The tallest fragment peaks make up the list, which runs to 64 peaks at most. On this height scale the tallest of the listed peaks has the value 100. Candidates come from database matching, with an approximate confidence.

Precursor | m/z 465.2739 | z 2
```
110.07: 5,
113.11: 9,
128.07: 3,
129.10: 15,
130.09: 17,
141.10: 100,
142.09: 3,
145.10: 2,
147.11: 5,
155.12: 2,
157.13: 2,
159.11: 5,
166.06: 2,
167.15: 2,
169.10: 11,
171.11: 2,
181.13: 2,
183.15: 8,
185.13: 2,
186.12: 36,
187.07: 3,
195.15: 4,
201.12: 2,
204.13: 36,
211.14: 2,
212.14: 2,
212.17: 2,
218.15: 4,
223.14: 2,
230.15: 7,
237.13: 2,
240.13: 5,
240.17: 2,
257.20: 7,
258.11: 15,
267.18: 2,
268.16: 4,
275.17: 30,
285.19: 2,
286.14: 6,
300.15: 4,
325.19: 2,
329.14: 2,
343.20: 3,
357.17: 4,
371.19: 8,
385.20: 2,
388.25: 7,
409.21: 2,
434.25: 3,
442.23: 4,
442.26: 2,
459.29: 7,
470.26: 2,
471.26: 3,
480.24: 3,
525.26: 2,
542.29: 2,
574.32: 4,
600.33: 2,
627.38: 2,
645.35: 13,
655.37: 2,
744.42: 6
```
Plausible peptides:
1. (cam)-KVQELQK	low
2. K(cam)VQELQK	very low
The fragments leave the site open.
Species: Rattus norvegicus
Neutral mass: 928.533 Da
Ions assigned under the best match: y1-H2O 129.10; y1-NH3 130.09; y1 147.11; b1 186.12; a2 257.20; b2-H2O 267.18; b2-NH3 268.16; y2 275.17; b2 285.19; int(VQE) 357.17; int(QEL) 371.19; y3 388.25; int(VQEL) 470.26; b4-NH3 525.26; b4 542.29; a5 627.38; y5 645.35; b5 655.37; y6 744.42

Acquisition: Origin (species): Rattus norvegicus. Conditions of this sample: method: nanoLC-MS/MS, data-dependent acquisition, label-free. Digested with trypsin.